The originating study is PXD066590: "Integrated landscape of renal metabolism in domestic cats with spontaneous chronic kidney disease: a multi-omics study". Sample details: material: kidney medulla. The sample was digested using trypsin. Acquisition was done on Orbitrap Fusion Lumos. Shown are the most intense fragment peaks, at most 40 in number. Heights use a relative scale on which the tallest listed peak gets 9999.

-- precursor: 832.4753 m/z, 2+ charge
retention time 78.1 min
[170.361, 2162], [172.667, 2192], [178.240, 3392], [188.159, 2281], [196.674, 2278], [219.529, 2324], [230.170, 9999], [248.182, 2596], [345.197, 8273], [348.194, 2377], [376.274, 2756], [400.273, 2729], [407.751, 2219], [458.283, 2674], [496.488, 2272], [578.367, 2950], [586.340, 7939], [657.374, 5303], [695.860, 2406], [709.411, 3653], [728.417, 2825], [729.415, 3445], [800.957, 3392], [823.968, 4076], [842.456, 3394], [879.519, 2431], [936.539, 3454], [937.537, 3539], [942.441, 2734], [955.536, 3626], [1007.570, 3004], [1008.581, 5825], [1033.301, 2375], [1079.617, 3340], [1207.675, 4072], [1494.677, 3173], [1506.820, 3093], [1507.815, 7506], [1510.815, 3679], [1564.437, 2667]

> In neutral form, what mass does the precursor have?
Taking the proton mass 1.00728 off the m/z and then multiplying by 2 gives 1662.936 Da.

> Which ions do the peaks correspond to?
- y1, 376.274
- y3, 578.367
- y4, 709.411
- y6, 879.519
- y7, 936.539
- y8, 1007.570
- b1, 345.197
- b2, 458.283
- b3, 586.340
- b4, 657.374
- b5, 728.417
- b7, 842.456
- b8, 955.536
- b8-H2O, 937.537
- prec-NH3^2, 823.968
- tag ion, 230.170

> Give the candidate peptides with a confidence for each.
[TMT6plex]-DIQAAGGIMTTK[TMT6plex] [firm]

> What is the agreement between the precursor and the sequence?
Theoretical m/z = 832.4763, thus error = -1.2 ppm.

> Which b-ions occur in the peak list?
b1, b2, b3, b4, b5, b7 and b8.

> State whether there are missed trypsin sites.
None.